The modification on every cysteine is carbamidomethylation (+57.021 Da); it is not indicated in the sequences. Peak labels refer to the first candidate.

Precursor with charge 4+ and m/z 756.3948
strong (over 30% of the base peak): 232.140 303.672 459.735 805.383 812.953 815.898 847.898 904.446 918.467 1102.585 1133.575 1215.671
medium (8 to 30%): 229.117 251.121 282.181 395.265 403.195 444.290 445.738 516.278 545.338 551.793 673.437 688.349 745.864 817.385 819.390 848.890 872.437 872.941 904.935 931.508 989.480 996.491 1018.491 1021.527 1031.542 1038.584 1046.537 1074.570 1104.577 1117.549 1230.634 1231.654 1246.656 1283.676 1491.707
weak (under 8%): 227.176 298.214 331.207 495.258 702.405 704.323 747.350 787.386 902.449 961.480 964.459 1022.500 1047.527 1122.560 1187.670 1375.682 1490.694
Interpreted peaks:
y2 +GR 232.14
y3 +V 331.21
y4 +L 444.29
y5 +T 545.34
y6 +K 673.44
y8 +EE 931.51
y9 +D 1046.54
y10 +S 1133.58
y11 +L 1246.66
y12 +E 1375.68
y12^2 688.35
y13^2 +D 745.86
y14^2 +M(ox) 819.39
y15^2 +G 847.90
y16^2 +L 904.45
y18^2 +AI 996.49
b6 805.38
b6^2 403.20
b7 +I 918.47
b7^2 459.74
b8 +I 1031.54
b8^2 516.28
b9 +A 1102.59
b9^2 551.79
b10 +I 1215.67
y16-CH4SO^2 872.44
b6-H2O 787.39
b14-NH3^2 815.90
a10 1187.67
int II 227.18
int DI 229.12
int IIA 298.21
Top hit: YRELQDIIAILGM(ox)DELSDEEKTLVGR
Match confidence: 90%
Also possible: none found
Modified residues: oxidation on M13 | Chemical formula: C130H216N34O46S | Monoisotopic mass: 3021.5329 Da | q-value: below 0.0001 | Organism: Streptococcus mutans

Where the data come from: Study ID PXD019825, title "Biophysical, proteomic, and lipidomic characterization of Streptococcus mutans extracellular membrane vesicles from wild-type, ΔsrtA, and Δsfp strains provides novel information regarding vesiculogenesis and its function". The biological material was derived from Streptococcus mutans serotype C. Conditions of this sample: material: cytoplasmic membrane; medium: Terleckyj defined medium; genotype: wild type. The sample was digested using trypsin. Measurements were performed with Q Exactive HF as the instrument.